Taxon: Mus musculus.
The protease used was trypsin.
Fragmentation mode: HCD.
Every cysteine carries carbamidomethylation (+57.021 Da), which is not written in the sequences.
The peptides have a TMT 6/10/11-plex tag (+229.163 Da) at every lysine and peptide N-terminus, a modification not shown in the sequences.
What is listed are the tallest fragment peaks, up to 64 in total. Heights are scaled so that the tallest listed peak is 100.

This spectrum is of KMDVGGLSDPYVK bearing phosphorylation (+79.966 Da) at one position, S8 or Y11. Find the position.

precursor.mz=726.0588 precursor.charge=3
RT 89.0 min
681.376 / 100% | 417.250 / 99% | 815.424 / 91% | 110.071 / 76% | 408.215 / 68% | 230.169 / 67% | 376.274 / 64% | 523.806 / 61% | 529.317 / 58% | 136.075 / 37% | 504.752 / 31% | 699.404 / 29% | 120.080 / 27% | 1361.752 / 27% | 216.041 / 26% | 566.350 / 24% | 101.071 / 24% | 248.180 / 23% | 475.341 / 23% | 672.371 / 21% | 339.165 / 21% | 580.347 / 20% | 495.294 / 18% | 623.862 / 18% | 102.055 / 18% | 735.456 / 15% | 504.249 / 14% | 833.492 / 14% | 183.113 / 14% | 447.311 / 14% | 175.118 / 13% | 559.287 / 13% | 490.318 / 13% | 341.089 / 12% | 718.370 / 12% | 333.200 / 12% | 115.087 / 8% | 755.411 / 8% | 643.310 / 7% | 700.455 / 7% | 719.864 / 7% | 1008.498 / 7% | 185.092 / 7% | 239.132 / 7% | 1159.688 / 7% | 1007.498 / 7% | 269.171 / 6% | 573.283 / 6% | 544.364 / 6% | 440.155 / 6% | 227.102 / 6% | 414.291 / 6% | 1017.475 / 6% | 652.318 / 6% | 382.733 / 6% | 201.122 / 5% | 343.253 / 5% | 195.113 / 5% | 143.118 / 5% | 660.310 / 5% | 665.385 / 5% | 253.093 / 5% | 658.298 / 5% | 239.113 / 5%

Y11 accounts for y4++ at 408.215, b9++ at 681.376 and y4 at 815.424, which S8 cannot do. Result: site Y11, KMDVGGLSDPY(ph)VK.

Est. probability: 0.99
Assigned peaks:
y1 376.274
y2 475.341
y3 718.370
y4 815.424
y4++ 408.215
y6 1017.475
b3 833.492
b3++ 417.250
b5++ 495.294
b6++ 523.806
b7 1159.688
b7++ 580.347
b8++ 623.862
b9 1361.752
b9++ 681.376
b2-H2O 700.455
b9-H2O++ 672.371
int. LS-H2O 183.113
int. LS 201.122
int. PY(ph) 341.089
int. PY(ph)V 440.155
immonium Y 136.075
immonium Y(ph) 216.041
tag ion 230.169